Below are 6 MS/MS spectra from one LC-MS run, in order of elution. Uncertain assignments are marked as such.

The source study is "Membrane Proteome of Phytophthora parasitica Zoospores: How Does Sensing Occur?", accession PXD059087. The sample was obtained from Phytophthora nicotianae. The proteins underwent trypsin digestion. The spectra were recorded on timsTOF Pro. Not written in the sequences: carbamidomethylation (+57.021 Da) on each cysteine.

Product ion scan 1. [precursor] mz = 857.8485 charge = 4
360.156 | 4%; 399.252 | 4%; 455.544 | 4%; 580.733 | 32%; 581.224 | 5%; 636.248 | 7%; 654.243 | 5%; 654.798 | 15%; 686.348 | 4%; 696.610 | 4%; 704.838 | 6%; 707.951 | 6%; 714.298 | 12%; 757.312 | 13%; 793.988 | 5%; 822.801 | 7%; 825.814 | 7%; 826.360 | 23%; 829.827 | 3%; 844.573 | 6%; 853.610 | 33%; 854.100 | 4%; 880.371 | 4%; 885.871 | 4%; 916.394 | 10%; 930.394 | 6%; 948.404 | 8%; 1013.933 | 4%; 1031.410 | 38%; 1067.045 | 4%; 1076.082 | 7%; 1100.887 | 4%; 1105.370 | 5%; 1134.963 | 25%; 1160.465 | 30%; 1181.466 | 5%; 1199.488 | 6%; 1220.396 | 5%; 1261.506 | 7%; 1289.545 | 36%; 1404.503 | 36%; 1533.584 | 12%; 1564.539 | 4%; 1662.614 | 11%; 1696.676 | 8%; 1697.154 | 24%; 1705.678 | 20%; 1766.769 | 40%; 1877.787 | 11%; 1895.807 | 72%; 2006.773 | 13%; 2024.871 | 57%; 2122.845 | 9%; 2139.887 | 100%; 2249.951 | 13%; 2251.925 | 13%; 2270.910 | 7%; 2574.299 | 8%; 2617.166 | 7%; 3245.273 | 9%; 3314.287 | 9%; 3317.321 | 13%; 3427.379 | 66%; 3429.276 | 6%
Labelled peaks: 654.80 is y12²⁺, 826.36 is y15²⁺, 1766.77 is y16, 1895.81 is y17, 948.40 is y17²⁺, 2024.87 is y18, 2139.89 is y19, 1134.96 is y20²⁺, 1199.49 is y21²⁺, 686.35 is b6, 916.39 is b8, 1031.41 is b9, 1160.47 is b10, 580.73 is b10²⁺, 1404.50 is b12, 1533.58 is b13, 1662.61 is b14, 1877.79 is y17-H2O, 2122.85 is y19-NH3, 2251.93 is y20-NH3, 636.25 is b11-H2O²⁺, 822.80 is b14-H2O²⁺
Candidate: LAEKDEDDDEEDEEDDEVVDTSADESNDKK
Assignment confidence: high, 90%
Other possibilities: nothing close

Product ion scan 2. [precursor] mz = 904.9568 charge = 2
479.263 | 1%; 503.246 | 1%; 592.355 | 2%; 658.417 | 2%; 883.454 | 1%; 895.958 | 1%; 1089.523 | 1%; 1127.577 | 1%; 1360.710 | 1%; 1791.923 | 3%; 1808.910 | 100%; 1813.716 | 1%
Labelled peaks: 1089.52 is y11, 479.26 is b4, 592.36 is b5, 895.96 is p-H2O²⁺, 1808.91 is p
Candidate: ELVHIQGGQCGNQIGAK
Assignment confidence: low, 60%
Other possibilities: nothing close

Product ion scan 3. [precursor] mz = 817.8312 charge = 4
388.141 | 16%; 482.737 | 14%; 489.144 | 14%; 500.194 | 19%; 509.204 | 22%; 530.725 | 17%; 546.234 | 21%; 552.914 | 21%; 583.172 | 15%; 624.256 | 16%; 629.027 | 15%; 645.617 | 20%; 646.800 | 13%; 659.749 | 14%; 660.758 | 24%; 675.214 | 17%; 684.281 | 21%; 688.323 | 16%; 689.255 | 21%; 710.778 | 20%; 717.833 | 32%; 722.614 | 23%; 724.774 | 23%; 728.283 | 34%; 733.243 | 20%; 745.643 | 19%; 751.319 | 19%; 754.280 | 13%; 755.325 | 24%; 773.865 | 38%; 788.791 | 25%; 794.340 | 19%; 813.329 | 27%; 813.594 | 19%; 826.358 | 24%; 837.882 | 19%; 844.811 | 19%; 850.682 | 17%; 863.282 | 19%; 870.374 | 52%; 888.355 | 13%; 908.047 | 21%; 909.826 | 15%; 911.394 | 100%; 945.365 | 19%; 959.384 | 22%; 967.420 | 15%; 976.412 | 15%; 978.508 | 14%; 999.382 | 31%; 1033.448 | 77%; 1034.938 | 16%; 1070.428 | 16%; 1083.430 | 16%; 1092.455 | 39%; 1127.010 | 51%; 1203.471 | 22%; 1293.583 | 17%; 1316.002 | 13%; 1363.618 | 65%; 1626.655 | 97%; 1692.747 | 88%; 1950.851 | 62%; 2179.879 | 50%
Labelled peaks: 646.80 is y11²⁺, 1363.62 is y12, 717.83 is y13²⁺, 1692.75 is y15, 911.39 is y16²⁺, 1950.85 is y17, 1033.45 is y18²⁺, 751.32 is y20³⁺, 794.34 is y21³⁺, 888.36 is b8, 509.20 is b9²⁺, 1203.47 is b11, 659.75 is b12²⁺, 788.79 is b14²⁺, 837.88 is y15-H2O²⁺, 967.42 is y17-NH3²⁺, 684.28 is b6-H2O, 755.33 is b7-H2O, 999.38 is b9-H2O, 500.19 is b9-H2O²⁺, 1070.43 is b10-H2O, 844.81 is b15-NH3²⁺, 813.33 is p-H2O⁴⁺, 489.14 is internal DDEE
Candidate: EAEKEDADEADDEEEEAAEEAEETKEEAK
Assignment confidence: high, 90%
Other possibilities: nothing close

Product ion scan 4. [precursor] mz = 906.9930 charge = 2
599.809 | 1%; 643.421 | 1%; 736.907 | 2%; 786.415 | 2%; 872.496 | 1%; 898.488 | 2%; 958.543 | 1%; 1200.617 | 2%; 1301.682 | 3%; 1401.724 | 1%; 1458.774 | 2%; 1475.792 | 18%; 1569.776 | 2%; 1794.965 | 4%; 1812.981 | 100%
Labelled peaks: 643.42 is y6, 872.50 is y8, 1200.62 is y12, 1301.68 is y13, 898.49 is p-NH3²⁺, 1812.98 is p
Candidate: EIVAVTGDGVNDSPALKK
Assignment confidence: low, 60%
Other possibilities: nothing close

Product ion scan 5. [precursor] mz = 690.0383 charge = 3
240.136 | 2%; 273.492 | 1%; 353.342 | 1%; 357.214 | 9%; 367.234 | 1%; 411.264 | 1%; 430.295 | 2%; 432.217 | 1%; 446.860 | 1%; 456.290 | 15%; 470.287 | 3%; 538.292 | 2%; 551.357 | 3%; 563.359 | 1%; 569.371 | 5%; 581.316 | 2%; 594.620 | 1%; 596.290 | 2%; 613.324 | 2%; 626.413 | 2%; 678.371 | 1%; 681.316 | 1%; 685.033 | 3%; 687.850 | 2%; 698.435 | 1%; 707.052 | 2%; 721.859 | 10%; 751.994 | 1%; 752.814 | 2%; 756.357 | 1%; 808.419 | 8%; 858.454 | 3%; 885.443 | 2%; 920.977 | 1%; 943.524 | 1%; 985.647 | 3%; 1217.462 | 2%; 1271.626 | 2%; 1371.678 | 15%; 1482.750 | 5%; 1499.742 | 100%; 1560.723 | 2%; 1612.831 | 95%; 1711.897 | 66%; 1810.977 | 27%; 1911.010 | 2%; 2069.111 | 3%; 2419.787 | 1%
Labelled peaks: 1371.68 is y12, 721.86 is y13²⁺, 1499.74 is y14, 1711.90 is y16, 1810.98 is y17, 357.21 is b4, 456.29 is b5, 569.37 is b6, 1612.83 is b16, 240.14 is b3-H2O, 551.36 is b6-H2O
Candidate: ASVVVIGATNRPNSMDPALR
Assignment confidence: high, 90%
Other possibilities: nothing close

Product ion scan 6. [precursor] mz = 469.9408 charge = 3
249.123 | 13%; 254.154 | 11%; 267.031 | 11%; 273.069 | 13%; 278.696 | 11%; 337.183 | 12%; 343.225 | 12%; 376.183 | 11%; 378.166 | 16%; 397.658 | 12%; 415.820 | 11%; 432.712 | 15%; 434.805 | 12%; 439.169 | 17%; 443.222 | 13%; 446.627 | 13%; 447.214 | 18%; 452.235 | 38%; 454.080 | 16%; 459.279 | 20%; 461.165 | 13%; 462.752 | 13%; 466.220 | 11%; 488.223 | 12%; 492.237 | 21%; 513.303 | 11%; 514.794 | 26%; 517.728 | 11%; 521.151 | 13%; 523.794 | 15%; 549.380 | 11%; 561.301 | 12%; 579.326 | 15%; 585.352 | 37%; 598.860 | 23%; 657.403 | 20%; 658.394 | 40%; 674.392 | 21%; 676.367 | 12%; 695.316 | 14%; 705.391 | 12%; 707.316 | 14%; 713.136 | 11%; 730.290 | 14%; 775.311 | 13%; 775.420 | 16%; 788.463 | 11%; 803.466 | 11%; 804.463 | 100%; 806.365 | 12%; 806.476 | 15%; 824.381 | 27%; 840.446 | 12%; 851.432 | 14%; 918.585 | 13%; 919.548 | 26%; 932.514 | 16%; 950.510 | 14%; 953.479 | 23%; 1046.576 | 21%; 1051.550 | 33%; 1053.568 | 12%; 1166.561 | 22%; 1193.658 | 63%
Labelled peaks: 657.40 is y6, 804.46 is y7, 459.28 is y8²⁺, 1046.58 is y9, 523.79 is y9²⁺, 1193.66 is y10, 514.79 is y9-H2O²⁺, 378.17 is internal TFE
Candidate: ITFELFADKVPK
Assignment confidence: high, 85%
Other possibilities: nothing close